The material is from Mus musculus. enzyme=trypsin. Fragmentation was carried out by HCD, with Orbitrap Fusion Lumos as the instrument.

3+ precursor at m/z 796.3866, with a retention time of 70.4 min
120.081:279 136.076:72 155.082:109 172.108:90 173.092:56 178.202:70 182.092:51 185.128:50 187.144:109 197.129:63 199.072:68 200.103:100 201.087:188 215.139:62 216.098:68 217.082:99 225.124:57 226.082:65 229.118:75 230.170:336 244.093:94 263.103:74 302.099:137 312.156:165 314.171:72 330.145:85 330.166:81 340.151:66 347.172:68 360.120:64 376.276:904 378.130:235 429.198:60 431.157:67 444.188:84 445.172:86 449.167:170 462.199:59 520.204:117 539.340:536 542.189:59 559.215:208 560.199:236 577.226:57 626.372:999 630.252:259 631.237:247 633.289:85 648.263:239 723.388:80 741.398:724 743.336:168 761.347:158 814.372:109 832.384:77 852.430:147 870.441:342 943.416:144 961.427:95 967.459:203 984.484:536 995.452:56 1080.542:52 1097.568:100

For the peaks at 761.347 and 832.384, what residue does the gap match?
The spacing comes out at 71.037. That corresponds to alanine (A), residue mass 71.037.

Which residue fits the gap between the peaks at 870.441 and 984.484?
The observed gap, 114.043, agrees with the residue mass of asparagine (N), 114.043.

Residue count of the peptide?
19 residues long.

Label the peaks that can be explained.
376.276,y1
539.340,y2
626.372,y3
741.398,y4
870.441,y5
984.484,y6
1097.568,y7
200.103,b2
347.172,b3
462.199,b4
577.226,b5
648.263,b6
761.347,b7
832.384,b8
961.427,b9
723.388,y4-H2O
852.430,y5-H2O
967.459,y6-NH3
1080.542,y7-NH3
182.092,b2-H2O
330.145,b3-NH3
444.188,b4-H2O
445.172,b4-NH3
559.215,b5-H2O
560.199,b5-NH3
630.252,b6-H2O
631.237,b6-NH3
743.336,b7-H2O
814.372,b8-H2O
943.416,b9-H2O
172.108,a2
173.092,AE-CO internal
185.128,AI internal
187.144,TL-CO internal
197.129,TL-H2O internal
199.072,DT-H2O internal
201.087,AE internal
215.139,TL internal
216.098,NE-CO internal
217.082,DT internal
226.082,NE-H2O internal
229.118,LD internal
244.093,NE internal
263.103,FD internal
302.099,DDA internal
312.156,LDT-H2O internal
314.171,IAE internal
330.166,LDT internal
378.130,FDD internal
429.198,AELD internal
449.167,AFDD internal
120.081,immonium F
136.076,immonium Y
230.170,tag ion

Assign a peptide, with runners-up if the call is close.
1. QAFDDAIAELDTLNEDSYK(+229.16) (0.99)

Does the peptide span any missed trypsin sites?
It has none.

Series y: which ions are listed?
y1, y2, y3, y4, y5, y6 and y7.

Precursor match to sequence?
The theoretical m/z is 796.3866, which gives an error of 0.0 ppm.